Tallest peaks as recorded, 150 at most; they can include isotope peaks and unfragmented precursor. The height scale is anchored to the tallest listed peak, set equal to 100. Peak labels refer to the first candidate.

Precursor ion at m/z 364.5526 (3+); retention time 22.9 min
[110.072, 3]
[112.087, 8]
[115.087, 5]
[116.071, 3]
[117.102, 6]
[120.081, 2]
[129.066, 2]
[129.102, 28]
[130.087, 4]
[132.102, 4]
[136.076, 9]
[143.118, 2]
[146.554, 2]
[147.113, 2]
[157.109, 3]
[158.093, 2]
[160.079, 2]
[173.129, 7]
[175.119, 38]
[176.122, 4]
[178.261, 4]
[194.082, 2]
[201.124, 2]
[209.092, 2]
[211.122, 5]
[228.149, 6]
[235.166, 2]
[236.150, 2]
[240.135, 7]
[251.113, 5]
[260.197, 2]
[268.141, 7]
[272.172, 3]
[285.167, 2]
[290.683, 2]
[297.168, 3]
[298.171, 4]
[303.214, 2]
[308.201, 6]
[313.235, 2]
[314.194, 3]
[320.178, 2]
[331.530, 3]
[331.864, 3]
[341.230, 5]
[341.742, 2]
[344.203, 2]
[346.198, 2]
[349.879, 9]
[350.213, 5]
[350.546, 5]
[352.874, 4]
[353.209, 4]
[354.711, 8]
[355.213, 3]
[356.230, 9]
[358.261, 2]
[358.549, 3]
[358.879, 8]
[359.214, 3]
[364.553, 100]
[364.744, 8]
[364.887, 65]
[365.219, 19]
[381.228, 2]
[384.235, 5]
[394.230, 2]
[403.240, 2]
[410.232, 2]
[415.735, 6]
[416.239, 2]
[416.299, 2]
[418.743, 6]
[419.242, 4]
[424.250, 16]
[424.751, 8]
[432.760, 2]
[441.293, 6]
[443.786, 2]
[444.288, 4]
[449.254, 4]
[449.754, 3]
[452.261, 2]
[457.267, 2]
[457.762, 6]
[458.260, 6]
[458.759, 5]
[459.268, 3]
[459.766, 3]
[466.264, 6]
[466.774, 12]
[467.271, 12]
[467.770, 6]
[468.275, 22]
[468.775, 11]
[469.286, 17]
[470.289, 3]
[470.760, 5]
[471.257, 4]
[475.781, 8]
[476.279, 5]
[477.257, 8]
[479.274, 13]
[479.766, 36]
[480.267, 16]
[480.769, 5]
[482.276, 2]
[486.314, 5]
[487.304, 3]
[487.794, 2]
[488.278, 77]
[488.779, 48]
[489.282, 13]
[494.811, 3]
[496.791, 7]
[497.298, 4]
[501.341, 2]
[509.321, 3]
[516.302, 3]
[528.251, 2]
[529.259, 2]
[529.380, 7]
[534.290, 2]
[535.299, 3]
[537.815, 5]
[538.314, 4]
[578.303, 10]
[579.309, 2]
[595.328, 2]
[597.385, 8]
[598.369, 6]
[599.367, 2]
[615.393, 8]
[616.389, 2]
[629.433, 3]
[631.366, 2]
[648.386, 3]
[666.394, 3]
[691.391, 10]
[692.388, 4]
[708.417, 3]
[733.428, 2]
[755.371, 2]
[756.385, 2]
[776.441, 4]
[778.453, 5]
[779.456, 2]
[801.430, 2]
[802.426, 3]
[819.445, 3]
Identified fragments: y1 +R = 175.119, y4 +TYR = 595.328, y4++ = 298.171, y5 +L = 708.417, y5++ = 354.711, y6++ +R = 432.760, y7++ +Q = 496.791, y7+++ = 331.530, b3 +VQR = 384.235, b5 +LT = 598.369, y1-H2O = 157.109, y1-NH3 = 158.093, y2-NH3 = 314.194, y3-NH3 = 477.257, y4-NH3 = 578.303, y5-NH3 = 691.391, y5-NH3++ = 346.198, y6-NH3++ = 424.250, y7-H2O++ = 487.794, y7-NH3++ = 488.278, b5-H2O++ = 290.683, precursor-H2O+++ = 358.549, precursor-NH3+++ = 358.879, precursor+++ = 364.553, imm R-NH3 = 112.087, imm Y = 136.076, y1 M+1 = 176.122, y7+++ M+1 = 331.864, y5++ M+1 = 355.213, precursor-NH3+++ M+1 = 359.214, precursor+++ M+1 = 364.887, precursor+++ M+2 = 365.219, y6-NH3++ M+1 = 424.751, y7-NH3++ M+1 = 488.779, y7-NH3++ M+2 = 489.282, y4-NH3 M+1 = 579.309, b5 M+1 = 599.367, y5-NH3 M+1 = 692.388
Interpretation: VQRLTYRR
Confidence: 0.99
PTMs: none; Formula: C47H82N18O12; Calculated monoisotopic mass: 1090.6360 Da; Intensity explained: 48%; Bond coverage: 6 of 7; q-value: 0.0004; Source protein: Large ribosomal subunit protein eL34 (RPL34, P49207); Species: Homo sapiens; Residues the ladder does not order: Y6-R7

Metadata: Biological source: Homo sapiens. Sample conditions: clinical group: acute myeloid leukemia; extract: HLA-bound peptides (immunoprecipitation). The peptides under study were measured in the absence of a protease digestion step. The fragmentation method was HCD.